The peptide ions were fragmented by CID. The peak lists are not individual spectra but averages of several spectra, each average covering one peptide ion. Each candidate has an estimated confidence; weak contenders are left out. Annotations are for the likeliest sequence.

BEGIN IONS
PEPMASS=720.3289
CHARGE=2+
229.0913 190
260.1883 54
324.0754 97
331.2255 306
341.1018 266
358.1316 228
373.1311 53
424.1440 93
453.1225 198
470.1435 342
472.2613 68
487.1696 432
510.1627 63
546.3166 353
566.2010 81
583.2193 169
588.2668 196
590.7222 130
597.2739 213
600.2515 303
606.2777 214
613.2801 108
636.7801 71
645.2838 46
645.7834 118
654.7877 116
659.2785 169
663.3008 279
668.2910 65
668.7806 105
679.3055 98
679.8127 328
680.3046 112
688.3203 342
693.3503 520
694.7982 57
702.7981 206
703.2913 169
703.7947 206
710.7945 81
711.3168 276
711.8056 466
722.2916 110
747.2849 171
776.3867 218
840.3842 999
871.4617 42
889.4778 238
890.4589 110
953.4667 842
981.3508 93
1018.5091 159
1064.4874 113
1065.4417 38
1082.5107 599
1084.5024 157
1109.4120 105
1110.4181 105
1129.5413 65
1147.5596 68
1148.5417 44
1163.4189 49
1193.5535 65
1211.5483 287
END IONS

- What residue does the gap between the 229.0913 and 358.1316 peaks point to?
  The step is 129.0403; glutamate (E) has residue mass 129.0426 and matches it.

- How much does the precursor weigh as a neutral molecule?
  Mass (neutral) 1438.643 Da, computed as (m/z − 1.00728) × 2.

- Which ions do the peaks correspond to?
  {"y2 +IK": 260.1883, "y3 +A": 331.2255, "y5 +SQ": 546.3166, "y6 +M[Oxidation]": 693.3503, "y7 +M[Oxidation]": 840.3842, "y8 +L": 953.4667, "y9 +E": 1082.5107, "y10 +E": 1211.5483, "y10 2+": 606.2777, "y11 2+ +N": 663.3008, "b2 +NN": 229.0913, "b3 +E": 358.1316, "b4 +E": 487.1696, "b5 +L": 600.2515, "b6 +M[Oxidation]": 747.2849, "b8 +M[Oxidation]S": 981.3508, "b9 +Q": 1109.4120, "y7-CH4SO": 776.3867, "y8-CH4SO": 889.4778, "y9-CH4SO": 1018.5091, "y9-H2O": 1064.4874, "y10-CH4SO": 1147.5596, "y10-H2O": 1193.5535, "y10-H2O 2+": 597.2739, "y11-NH3 2+": 654.7877, "b3-NH3": 341.1018, "b4-NH3": 470.1435, "b5-NH3": 583.2193, "b10-NH3": 1163.4189, "prec-CH4SO 2+": 688.3203, "prec-H2O 2+": 711.3168, "prec-NH3 2+": 711.8056, "internal NEE": 373.1311, "internal M[Oxidation]M[Oxidation]SQ": 510.1627, "b9 isotope": 1110.4181}

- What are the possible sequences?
  NNEELM[Oxidation]M[Oxidation]SQAIK
Estimated confidence: near certain

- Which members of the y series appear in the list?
  y2, y3, y5, y6, y7, y8, y9, y10 and y11.

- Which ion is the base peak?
  Peak at m/z 840.3842, assigned y7: the last 7 residues (MMSQAIK), charge 1+.

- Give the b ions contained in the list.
  b2, b3, b4, b5, b6, b8 and b9.

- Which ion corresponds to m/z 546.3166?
  The signal at m/z 546.3166 corresponds to y5, namely the last 5 residues (SQAIK), charge 1+.